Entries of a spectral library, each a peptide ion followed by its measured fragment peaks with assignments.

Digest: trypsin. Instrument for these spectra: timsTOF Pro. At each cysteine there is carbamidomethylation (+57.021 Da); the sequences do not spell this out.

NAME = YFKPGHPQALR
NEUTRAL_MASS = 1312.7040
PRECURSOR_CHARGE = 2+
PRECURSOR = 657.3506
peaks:
261.155 : 2
267.167 : 2
276.169 : 2 (int. FK)
283.141 : 4 (a2)
292.132 : 3
329.209 : 3
362.216 : 2
366.030 : 3
390.212 : 2
438.241 : 11 (y8^2)
439.236 : 10
459.241 : 2
462.172 : 2
479.135 : 4
502.287 : 20 (y9^2)
503.688 : 2
530.794 : 2
543.608 : 2
545.272 : 2
566.281 : 2
566.668 : 2
567.363 : 3
575.818 : 4 (y10^2)
576.328 : 2
580.302 : 2
582.687 : 2
584.290 : 2
584.340 : 25 (y5)
587.371 : 3
590.212 : 2
595.295 : 2
600.839 : 2
603.324 : 2
615.353 : 2
637.342 : 2
638.619 : 2
643.287 : 3
648.837 : 5 (prec-NH3^2)
721.403 : 5 (y6)
723.403 : 2
730.359 : 5 (b6)
731.340 : 2
778.409 : 4
778.427 : 4 (y7)
787.420 : 2
804.219 : 2
844.367 : 2
850.399 : 2
853.248 : 3
858.442 : 2 (y8-NH3)
859.450 : 5
872.492 : 2
875.475 : 100 (y8)
876.450 : 2
877.834 : 2
878.619 : 3
899.374 : 2
942.503 : 2
986.551 : 4 (y9-NH3)
1003.571 : 6 (y9)
1006.573 : 4
1072.489 : 3
1085.605 : 4
1086.634 : 3
How sure: very high

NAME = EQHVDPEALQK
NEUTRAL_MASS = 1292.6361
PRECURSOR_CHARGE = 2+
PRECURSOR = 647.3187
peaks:
239.143 : 15
244.092 : 20
275.165 : 46 (y2)
301.761 : 15
335.149 : 19
336.116 : 14
343.213 : 20
360.128 : 18
371.175 : 15
377.147 : 35 (b3-H2O)
378.172 : 17
388.249 : 21 (y3)
395.161 : 35 (b3)
405.169 : 16
405.224 : 19
437.254 : 17
464.658 : 16
470.706 : 20
477.220 : 15
517.239 : 17
517.722 : 18
518.765 : 71
518.779 : 14 (y9^2)
518.789 : 17
519.776 : 28
539.271 : 25
553.824 : 29
579.196 : 14
591.253 : 24 (b5-H2O)
591.278 : 15
598.312 : 16
609.256 : 81 (b5)
616.240 : 14
618.242 : 19
618.698 : 16
621.294 : 16
629.737 : 14
629.797 : 39
638.314 : 100 (prec-H2O^2)
639.034 : 21
639.307 : 29
654.302 : 30
685.380 : 17 (y6)
686.385 : 31
706.284 : 14
710.210 : 14
762.368 : 17
780.458 : 17
788.356 : 15
800.412 : 59 (y7)
801.404 : 48
814.315 : 16
835.358 : 28 (b7)
835.403 : 18
839.331 : 19
872.346 : 15
899.473 : 88 (y8)
906.383 : 79 (b8)
984.435 : 38
991.478 : 15 (a9)
1001.448 : 28 (b9-H2O)
1019.465 : 43 (b9)
1036.526 : 30 (y9)
1038.548 : 20
How sure: very high